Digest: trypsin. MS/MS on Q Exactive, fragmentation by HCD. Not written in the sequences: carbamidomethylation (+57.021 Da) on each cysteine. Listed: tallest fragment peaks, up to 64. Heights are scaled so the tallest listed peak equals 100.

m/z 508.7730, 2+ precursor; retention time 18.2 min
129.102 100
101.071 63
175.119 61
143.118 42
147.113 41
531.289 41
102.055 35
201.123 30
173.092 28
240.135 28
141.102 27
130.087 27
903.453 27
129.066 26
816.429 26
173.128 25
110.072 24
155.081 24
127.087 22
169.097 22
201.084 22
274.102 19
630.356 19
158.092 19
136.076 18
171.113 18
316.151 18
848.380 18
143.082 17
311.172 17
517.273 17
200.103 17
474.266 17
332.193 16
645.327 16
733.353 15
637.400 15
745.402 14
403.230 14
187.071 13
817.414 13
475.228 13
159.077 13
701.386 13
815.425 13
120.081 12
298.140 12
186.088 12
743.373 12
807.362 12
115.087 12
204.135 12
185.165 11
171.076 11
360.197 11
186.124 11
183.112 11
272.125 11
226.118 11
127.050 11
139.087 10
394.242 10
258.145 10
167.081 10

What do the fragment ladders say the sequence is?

A neutral mass of 1015.531 Da follows from the precursor at m/z 508.7730 with charge 2+.

y ions read from the C-terminal end; the starting point is water plus a proton (19.018):
y1 147.113: +128.095 = K
y3 332.193: +185.080 = perhaps A + N, or G + Q (order unknown)
y4 403.230: +71.037 = A
y5 474.266: +71.036 = A
y6 531.289: +57.023 = G
y7 630.356: +99.067 = V
y 816.429: +186.073 = perhaps W, or A + D, or E + G (order unknown)
y 903.453: +87.024 = S
How far from the last y ion to MH+? 113.09 = L/I

The b ions, taken from the N-terminus, build up from a proton (1.007):
b2 201.123: +200.116 = perhaps L/I + S, or T + V (order unknown)
b3 316.151: +115.028 = D

b 316.151 plus y 630.356 differs from the neutral mass plus two protons by 71.04 = A

From these steps alone: LSDAVGAA<gap 185.080>K. L stands for leucine or isoleucine, which have the same mass.

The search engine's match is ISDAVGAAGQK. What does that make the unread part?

185.080: GQ, 185.080 by calculation
Total: 1015.530 Da calculated, 1015.531 Da from the precursor.

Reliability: confident
Annotated peaks:
m/z 101.071: imm(Q)
m/z 129.102: y(1)-H2O
m/z 130.087: y(1)-NH3
m/z 147.113: y(1)
m/z 173.128: a(2)
m/z 183.112: b(2)-H2O
m/z 200.103: int GAA
m/z 201.123: b(2)
m/z 258.145: y(2)-NH3
m/z 274.102: int SDA
m/z 298.140: b(3)-H2O
m/z 316.151: b(3)
m/z 332.193: y(3)
m/z 403.230: y(4)
m/z 474.266: y(5)
m/z 531.289: y(6)
m/z 630.356: y(7)
m/z 816.429: y(9)
m/z 903.453: y(10)